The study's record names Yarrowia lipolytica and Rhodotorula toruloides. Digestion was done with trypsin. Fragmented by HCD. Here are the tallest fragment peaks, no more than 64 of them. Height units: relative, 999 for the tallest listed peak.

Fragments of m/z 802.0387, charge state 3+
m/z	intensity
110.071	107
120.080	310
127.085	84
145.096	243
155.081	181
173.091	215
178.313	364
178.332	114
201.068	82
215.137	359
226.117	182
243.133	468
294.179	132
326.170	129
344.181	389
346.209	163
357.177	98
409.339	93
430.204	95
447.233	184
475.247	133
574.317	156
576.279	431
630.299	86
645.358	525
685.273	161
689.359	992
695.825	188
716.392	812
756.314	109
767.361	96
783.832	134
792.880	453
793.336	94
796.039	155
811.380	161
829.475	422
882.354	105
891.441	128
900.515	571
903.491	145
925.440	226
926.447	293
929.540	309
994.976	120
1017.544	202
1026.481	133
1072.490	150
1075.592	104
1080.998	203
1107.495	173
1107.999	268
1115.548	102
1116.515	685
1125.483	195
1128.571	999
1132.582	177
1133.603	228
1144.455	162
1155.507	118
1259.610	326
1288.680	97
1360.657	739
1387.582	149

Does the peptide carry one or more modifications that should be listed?
Yes, the peptide carries oxidation on H20.

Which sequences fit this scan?
ATAGDTHLGGEDFDNTLLEH[+15.9949]FK (very likely, 90%)

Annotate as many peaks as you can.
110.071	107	H immonium
120.080	310	F immonium
127.085	84	?
145.096	243	a2
155.081	181	b2-H2O
173.091	215	b2
178.313	364	?
178.332	114	?
201.068	82	?
215.137	359	?
226.117	182	b3-H2O
243.133	468	?
294.179	132	y2
326.170	129	?
344.181	389	?
346.209	163	?
357.177	98	int LGGE
409.339	93	?
430.204	95	y3-NH3
447.233	184	y3
475.247	133	?
574.317	156	?
576.279	431	y4
630.299	86	?
645.358	525	?
685.273	161	b14-H2O++
689.359	992	y5
695.825	188	?
716.392	812	?
756.314	109	?
767.361	96	b8
783.832	134	?
792.880	453	?
793.336	94	b16-NH3++
796.039	155	prec-H2O+++
811.380	161	?
829.475	422	?
882.354	105	?
891.441	128	?
900.515	571	?
903.491	145	y7
925.440	226	?
926.447	293	?
929.540	309	?
994.976	120	y17++
1017.544	202	y8
1026.481	133	?
1072.490	150	y19-NH3++
1075.592	104	?
1080.998	203	y19++
1107.495	173	y20-H2O++
1107.999	268	y20-NH3++
1115.548	102	y9-NH3
1116.515	685	y20++
1125.483	195	b12
1128.571	999	?
1132.582	177	y9
1133.603	228	?
1144.455	162	?
1155.507	118	?
1259.610	326	?
1288.680	97	?
1360.657	739	?
1387.582	149	b14

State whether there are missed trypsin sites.
Missed sites: 0.

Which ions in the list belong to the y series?
y2, y3, y4, y5, y7, y8, y9, y17, y19 and y20.

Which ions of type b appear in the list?
b2, b8, b12 and b14.